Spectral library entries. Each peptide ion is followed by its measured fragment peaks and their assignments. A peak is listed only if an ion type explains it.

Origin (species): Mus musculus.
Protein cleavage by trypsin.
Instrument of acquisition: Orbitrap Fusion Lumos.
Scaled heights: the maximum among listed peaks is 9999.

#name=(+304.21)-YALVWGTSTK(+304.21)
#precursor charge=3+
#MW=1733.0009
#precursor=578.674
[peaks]
136.08 | 351 = immonium Y
159.09 | 5639 = immonium W
244.11 | 421 = internal WG
305.21 | 1290 = intact tag
327.14 | 238 = internal WGT-18
345.15 | 203 = internal WGT
390.23 | 278 = y5-18^2
440.28 | 405 = a1
451.32 | 3901 = y1
468.28 | 2290 = b1
511.32 | 384 = a2
534.36 | 247 = y2-18
539.31 | 6078 = b2
552.37 | 3025 = y2
621.39 | 235 = y3-18
624.40 | 1230 = a3
639.40 | 1817 = y3
652.40 | 9999 = b3
723.47 | 820 = a4
740.45 | 621 = y4
751.47 | 6342 = b4
779.46 | 844 = y5-18
797.47 | 1317 = y5
937.54 | 258 = b5
965.53 | 322 = y6-18
983.54 | 345 = y6
994.56 | 235 = b6
//
Match confidence: confident, 99%

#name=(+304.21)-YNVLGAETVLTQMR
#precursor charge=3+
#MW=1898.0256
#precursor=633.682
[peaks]
136.08 | 1489 = immonium Y
158.09 | 420 = y1-17
171.11 | 351 = internal LG
173.13 | 407 = internal TV-28
175.12 | 1219 = y1
201.09 | 320 = internal AE
201.12 | 309 = internal TV
230.11 | 468 = internal TQ
258.11 | 277 = internal GAE
289.13 | 549 = y2-17
305.21 | 682 = intact tag
306.16 | 591 = y2
359.15 | 301 = internal GAET
417.19 | 338 = y3-17
434.22 | 856 = y3
440.28 | 348 = a1
468.28 | 1938 = b1
518.24 | 339 = y4-17
535.26 | 2778 = y4
554.32 | 604 = a2
582.32 | 9242 = b2
648.35 | 4892 = y5
653.39 | 2470 = a3
681.39 | 9999 = b3
747.42 | 2257 = y6
794.47 | 3061 = b4
848.46 | 2973 = y7
851.49 | 3457 = b5
922.53 | 931 = b6
977.50 | 1584 = y8
1048.54 | 613 = y9
1051.57 | 441 = b7
1087.55 | 980 = y10-18
1105.56 | 3625 = y10
1218.65 | 495 = y11
//
Match confidence: confident, 99%